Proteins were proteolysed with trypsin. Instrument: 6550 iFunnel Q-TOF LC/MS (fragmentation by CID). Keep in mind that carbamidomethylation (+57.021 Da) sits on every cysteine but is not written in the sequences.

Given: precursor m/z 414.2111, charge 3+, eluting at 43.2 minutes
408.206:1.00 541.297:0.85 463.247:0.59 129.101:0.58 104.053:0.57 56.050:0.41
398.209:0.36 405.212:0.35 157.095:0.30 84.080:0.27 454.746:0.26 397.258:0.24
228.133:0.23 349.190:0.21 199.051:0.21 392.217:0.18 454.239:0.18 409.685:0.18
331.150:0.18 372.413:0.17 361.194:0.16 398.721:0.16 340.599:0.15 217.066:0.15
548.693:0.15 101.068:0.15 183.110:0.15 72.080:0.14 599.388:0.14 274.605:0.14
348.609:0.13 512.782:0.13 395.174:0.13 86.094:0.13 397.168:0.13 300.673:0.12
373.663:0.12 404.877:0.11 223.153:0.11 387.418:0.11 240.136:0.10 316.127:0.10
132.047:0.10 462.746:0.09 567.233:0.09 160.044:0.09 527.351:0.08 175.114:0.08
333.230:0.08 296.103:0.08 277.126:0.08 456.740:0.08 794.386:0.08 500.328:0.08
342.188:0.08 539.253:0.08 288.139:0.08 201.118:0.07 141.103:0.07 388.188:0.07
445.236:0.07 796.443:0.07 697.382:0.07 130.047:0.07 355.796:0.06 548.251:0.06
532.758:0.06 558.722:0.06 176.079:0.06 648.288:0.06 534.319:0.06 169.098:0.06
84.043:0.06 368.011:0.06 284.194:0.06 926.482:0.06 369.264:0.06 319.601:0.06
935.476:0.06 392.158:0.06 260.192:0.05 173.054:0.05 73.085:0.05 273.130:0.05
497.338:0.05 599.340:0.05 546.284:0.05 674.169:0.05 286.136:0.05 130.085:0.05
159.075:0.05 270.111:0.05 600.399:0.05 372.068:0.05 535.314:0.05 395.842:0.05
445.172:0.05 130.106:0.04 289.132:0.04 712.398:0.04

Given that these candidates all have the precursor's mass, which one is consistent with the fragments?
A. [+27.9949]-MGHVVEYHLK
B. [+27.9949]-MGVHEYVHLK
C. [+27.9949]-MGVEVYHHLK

The answer is [+27.9949]-MGVEVYHHLK, option C.

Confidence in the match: 85%
Interpreted peaks:
- imm(V), 72.080
- imm(E-H2O), 84.043
- imm(K-NH3), 84.080
- imm(L/I), 86.094
- imm(M), 104.053
- y1-H2O, 129.101
- y1-NH3, 130.085
- y1-H2O M+1, 130.106
- a1, 132.047
- b1, 160.044
- b2-H2O, 199.051
- b2, 217.066
- y2, 260.192
- a3, 288.139
- b3, 316.127
- y8+++, 342.188
- y5++, 349.190
- y3, 397.258
- y6++, 398.721
- precursor-H2O+++, 408.206
- b4, 445.172
- y7-H2O++, 454.239
- y7++, 463.247
- y8++, 512.782
- y4, 534.319
- y9++, 541.297
- y5, 697.382
- y6, 796.443